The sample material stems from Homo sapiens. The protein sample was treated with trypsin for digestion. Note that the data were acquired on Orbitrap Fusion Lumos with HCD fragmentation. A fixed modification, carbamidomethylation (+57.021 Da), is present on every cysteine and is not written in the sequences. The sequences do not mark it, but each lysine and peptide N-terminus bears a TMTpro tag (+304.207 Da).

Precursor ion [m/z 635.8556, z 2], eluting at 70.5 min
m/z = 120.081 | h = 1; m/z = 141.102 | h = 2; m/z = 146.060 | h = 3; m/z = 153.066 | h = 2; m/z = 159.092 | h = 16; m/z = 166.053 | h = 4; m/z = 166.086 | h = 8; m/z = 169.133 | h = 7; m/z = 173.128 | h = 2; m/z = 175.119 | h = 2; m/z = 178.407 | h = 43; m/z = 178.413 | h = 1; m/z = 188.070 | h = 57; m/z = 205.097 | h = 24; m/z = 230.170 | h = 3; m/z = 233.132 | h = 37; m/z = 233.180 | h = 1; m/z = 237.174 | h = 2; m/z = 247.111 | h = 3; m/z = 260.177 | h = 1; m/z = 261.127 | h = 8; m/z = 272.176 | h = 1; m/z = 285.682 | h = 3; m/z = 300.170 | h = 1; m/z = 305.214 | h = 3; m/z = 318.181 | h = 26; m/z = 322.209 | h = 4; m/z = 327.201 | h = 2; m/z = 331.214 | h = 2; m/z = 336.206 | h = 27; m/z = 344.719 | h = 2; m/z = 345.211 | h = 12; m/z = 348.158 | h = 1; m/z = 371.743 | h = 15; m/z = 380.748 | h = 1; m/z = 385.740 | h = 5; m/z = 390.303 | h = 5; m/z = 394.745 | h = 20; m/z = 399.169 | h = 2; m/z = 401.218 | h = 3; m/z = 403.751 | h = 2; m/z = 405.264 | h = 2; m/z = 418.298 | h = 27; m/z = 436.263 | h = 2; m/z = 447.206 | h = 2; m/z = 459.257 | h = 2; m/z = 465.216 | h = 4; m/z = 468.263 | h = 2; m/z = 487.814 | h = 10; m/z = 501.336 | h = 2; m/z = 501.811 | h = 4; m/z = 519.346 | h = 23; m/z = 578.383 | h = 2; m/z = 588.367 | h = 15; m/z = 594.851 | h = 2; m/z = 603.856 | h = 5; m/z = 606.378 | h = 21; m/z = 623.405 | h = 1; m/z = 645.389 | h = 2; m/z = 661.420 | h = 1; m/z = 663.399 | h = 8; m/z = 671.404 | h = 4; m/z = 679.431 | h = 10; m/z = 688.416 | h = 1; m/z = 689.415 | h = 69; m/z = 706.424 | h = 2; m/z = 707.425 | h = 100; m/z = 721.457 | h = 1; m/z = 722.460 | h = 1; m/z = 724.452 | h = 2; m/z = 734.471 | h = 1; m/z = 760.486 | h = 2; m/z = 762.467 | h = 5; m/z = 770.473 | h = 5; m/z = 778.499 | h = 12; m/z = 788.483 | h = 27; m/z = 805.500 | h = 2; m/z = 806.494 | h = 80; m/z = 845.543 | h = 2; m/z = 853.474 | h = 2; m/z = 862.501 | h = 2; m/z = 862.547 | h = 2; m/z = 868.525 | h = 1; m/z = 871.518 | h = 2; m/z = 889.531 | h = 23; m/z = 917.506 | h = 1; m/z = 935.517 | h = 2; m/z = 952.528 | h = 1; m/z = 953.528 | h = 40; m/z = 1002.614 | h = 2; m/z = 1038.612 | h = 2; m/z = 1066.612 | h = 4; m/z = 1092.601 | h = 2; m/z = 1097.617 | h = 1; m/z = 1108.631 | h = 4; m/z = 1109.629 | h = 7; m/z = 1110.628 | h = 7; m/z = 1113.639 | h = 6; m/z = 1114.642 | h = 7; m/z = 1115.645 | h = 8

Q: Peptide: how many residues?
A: 8 residues in total.

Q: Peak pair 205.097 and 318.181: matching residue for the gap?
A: That is a gap of 113.084, so it matches leucine or isoleucine (L/I) (residue mass 113.084).

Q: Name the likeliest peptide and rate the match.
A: LTSTVM[+15.9949]LW, 99%

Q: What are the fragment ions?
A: y1 205.097; y2 318.181; y3 465.216; b1 418.298; b2 519.346; b3 606.378; b4 707.425; b5 806.494; b6 953.528; b7 1066.612; y2-H2O 300.170; y3-CH4SO 401.218; y3-H2O 447.206; b2-H2O 501.336; b3-H2O 588.367; b4-H2O 689.415; b5-H2O 788.483; b6-CH4SO 889.531; b6-H2O 935.517; b7-CH4SO 1002.614; a1 390.303; a3 578.383; a4 679.431; a5 778.499; a7 1038.612; p-CH4SO²⁺ 603.856; internal M[+15.9949]L-CO 233.132; internal VM[+15.9949] 247.111; internal M[+15.9949]L 261.127; internal TVM[+15.9949] 348.158; imm(W) 159.092; cleaved tag 305.214

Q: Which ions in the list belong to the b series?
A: b1, b2, b3, b4, b5, b6 and b7.

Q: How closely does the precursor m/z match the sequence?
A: By calculation the m/z is 635.8555, which means an error of +0.2 ppm.

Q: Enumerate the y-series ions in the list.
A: y1, y2 and y3.